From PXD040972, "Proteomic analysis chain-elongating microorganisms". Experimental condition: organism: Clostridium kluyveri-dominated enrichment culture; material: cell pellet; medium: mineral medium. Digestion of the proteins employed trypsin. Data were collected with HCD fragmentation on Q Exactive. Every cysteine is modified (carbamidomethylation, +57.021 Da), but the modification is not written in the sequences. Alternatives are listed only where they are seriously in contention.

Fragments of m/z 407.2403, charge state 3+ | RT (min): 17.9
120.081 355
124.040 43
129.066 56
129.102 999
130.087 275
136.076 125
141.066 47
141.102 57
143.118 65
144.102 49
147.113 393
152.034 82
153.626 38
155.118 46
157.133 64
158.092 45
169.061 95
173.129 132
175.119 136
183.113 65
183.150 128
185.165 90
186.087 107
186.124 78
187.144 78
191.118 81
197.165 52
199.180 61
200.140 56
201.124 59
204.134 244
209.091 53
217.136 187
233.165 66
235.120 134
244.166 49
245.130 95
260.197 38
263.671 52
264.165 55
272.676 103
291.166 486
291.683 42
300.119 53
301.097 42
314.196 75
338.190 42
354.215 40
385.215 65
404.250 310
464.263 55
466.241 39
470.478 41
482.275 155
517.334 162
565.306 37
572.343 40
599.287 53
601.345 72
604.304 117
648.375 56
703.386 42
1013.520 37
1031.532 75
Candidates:
1. KKDTVMIISGK (confidence 0.99)
Calculated monoisotopic mass: 1218.7006 Da; Error: -1.2 ppm; Intensity explained: 51%; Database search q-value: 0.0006; Observed mass: 1218.699 Da; Order not fixed by the main ion series: D3-V5
Matched peaks: 129.102 is b2++ | 130.087 is y1-NH3 | 147.113 is y1 | 173.129 is internal-TV-CO | 183.113 is internal-TV-H2O | 186.124 is y2-H2O | 201.124 is internal-TV | 204.134 is y2 | 217.136 is internal-MI-CO | 245.130 is internal-MI | 291.166 is y3 | 354.215 is b3-H2O | 404.250 is y4 | 517.334 is y5 | 572.343 is b5 | 648.375 is y6 | 703.386 is b6